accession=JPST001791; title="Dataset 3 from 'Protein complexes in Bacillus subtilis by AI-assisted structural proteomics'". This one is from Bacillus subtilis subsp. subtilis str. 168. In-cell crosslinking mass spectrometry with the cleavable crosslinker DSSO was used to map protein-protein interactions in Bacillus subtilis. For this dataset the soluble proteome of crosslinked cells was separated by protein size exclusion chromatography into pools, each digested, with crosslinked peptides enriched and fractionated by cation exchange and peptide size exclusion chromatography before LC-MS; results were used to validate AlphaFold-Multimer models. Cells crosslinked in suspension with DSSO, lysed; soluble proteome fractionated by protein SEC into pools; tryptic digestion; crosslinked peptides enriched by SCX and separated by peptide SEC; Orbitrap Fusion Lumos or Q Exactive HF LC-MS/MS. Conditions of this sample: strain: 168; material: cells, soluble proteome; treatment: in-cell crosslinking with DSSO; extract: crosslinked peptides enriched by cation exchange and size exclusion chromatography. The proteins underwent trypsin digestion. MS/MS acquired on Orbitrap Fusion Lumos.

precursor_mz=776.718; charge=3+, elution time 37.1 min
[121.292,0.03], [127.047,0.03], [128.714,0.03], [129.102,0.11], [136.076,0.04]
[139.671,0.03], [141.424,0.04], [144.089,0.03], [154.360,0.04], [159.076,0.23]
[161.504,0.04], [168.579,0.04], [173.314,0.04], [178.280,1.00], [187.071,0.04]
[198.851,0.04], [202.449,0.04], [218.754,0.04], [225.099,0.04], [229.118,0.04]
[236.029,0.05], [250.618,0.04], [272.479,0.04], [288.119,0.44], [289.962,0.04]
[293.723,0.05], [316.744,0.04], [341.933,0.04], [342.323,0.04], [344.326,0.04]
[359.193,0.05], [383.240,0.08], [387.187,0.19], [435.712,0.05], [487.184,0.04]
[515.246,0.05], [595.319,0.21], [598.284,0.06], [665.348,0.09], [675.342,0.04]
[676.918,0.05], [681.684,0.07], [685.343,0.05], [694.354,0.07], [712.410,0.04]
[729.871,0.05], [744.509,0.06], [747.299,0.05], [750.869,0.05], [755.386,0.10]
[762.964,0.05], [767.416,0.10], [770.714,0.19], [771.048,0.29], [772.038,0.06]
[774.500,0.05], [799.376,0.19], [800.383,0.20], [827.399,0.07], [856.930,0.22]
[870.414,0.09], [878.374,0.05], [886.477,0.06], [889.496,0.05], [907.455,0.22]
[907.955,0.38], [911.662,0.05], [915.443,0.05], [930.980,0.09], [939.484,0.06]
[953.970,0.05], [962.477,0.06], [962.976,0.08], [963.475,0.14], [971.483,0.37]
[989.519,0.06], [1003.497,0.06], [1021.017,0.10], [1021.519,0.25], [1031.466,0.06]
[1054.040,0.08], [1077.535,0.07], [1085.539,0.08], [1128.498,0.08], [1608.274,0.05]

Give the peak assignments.
383.240  y3
595.319  y5
799.376  y7
870.414  y8
435.712  y8^2
1128.498  y10
685.343  y12^2
800.383  y14^2
856.930  y15^2
907.455  y16^2
971.483  y17^2
1021.017  y18^2
1085.539  y19^2
159.076  b2
288.119  b3
387.187  b4
515.246  b5
665.348  b12^2
729.871  b13^2
129.102  y1-H2O
939.484  y17-CH4SO^2
962.477  y17-H2O^2
962.976  y17-NH3^2
598.284  b6-H2O
359.193  a4
755.386  precursor-CH4SO^3
770.714  precursor-H2O^3
771.048  precursor-NH3^3
187.071  int GE
229.118  int EV
907.955  y16^2 13C
963.475  y17-NH3^2 13C
1021.519  y18^2 13C

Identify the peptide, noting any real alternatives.
TGEVQTLTEKIEEAGM[Oxidation]PDHVK
ID confidence: confident

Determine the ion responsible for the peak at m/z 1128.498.
The signal at m/z 1128.498 corresponds to y10, namely the last 10 residues (EEAGMPDHVK), charge 1+.

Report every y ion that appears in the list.
y3, y5, y7, y8, y10, y12, y14, y15, y16, y17, y18 and y19.